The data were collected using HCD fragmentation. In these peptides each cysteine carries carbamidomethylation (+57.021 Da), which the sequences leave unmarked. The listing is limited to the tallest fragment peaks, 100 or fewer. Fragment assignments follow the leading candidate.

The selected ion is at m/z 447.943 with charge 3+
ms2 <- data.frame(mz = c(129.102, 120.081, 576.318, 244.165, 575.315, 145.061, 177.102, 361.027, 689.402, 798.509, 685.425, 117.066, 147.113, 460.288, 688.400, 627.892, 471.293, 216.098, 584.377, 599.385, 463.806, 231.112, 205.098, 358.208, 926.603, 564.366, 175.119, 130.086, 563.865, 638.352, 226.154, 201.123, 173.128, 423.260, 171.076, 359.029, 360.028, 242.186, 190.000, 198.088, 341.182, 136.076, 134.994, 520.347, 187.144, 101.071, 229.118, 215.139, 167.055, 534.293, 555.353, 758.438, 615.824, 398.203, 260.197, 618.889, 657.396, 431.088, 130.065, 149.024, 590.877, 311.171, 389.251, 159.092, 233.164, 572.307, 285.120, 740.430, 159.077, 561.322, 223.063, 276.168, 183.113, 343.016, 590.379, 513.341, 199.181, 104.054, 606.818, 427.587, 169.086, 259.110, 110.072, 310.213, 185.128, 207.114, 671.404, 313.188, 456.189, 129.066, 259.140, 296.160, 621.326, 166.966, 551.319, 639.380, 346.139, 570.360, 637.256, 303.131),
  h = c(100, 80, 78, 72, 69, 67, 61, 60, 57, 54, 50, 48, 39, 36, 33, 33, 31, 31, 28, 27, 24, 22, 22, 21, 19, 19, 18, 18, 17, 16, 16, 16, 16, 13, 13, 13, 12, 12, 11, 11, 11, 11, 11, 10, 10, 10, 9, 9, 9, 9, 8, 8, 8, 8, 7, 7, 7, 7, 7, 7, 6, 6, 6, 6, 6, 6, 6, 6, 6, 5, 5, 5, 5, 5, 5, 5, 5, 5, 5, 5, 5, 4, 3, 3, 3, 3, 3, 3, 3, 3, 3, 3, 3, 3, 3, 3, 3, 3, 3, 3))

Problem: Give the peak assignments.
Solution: y1 +K = 147.113, y2 +P = 244.165, y3 +N = 358.208, y4 +L = 471.293, y5 +L = 584.377, y6 +T = 685.425, y7 +L = 798.509, y8 +K = 926.603, y8 2+ = 463.806, y9 2+ +L = 520.347, y10 2+ +S = 563.865, y11 2+ +A = 599.385, y12 2+ +G = 627.892, b2 +SG = 145.061, b3 +A = 216.098, b4 +S = 303.131, b7 +LKL = 657.396, b8 +T = 758.438, y1-H2O = 129.102, y1-NH3 = 130.086, y2-H2O = 226.154, y3-NH3 = 341.182, y10-NH3 2+ = 555.353, y11-H2O 2+ = 590.379, y12-H2O 2+ = 618.889, b3-H2O = 198.088, b4-H2O = 285.120, b5-H2O = 398.203, b7-H2O = 639.380, b8-H2O = 740.430, a2 = 117.066, y10 2+ isotope = 564.366, y11-H2O 2+ isotope = 590.877

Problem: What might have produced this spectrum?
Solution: SGASLKLTLLNPK
Posterior probability: 99%

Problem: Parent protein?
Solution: ATP-citrate synthase (ACLY, P53396), residues 260 to 272.

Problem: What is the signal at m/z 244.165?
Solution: The peak at m/z 244.165 is assigned to y2, which represents the last 2 residues (PK), charge 1+.

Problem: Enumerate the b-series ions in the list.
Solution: b2, b3, b4, b7 and b8.

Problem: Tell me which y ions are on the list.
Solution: y1, y2, y3, y4, y5, y6, y7, y8, y9, y10, y11 and y12.